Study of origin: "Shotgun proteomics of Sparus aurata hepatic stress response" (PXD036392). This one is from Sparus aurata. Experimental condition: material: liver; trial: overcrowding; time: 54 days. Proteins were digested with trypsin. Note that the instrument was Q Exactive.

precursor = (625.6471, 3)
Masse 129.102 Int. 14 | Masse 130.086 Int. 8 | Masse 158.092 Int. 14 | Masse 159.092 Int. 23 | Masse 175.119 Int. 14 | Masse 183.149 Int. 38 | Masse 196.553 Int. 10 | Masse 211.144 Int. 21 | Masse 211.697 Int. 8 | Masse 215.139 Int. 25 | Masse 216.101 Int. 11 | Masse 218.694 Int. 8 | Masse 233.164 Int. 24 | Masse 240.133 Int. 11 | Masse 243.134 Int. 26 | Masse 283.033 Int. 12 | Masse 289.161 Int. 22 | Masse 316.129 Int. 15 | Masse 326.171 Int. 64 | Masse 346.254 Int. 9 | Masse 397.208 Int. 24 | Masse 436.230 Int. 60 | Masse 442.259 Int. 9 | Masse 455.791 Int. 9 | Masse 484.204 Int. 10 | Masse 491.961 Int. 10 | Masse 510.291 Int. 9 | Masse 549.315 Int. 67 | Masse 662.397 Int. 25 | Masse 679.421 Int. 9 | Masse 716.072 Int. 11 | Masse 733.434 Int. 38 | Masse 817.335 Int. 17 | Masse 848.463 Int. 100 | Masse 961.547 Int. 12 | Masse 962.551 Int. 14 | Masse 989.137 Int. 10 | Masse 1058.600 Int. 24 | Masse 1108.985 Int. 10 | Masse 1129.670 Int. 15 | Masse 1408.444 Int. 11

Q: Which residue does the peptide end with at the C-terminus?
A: Arginine, written R.

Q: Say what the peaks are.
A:
y8 848.463
y5 549.315
int PID 326.171
y4 436.230
int PI-CO 183.149
y7 733.434
y6 662.397
y10 1058.600
int PIDA 397.208
imm. W 159.092
y3 289.161
int PI 211.144
b7 817.335
b2 316.129
y9 isotope 962.551
y1 175.119
y1-NH3 158.092
y9 961.547
int PIDAI 510.291

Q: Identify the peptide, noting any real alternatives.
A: WESEEGVPIDAIIFGGR, probability 0.99

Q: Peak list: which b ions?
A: b2 and b7.

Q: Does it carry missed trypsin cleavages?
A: Count: 0.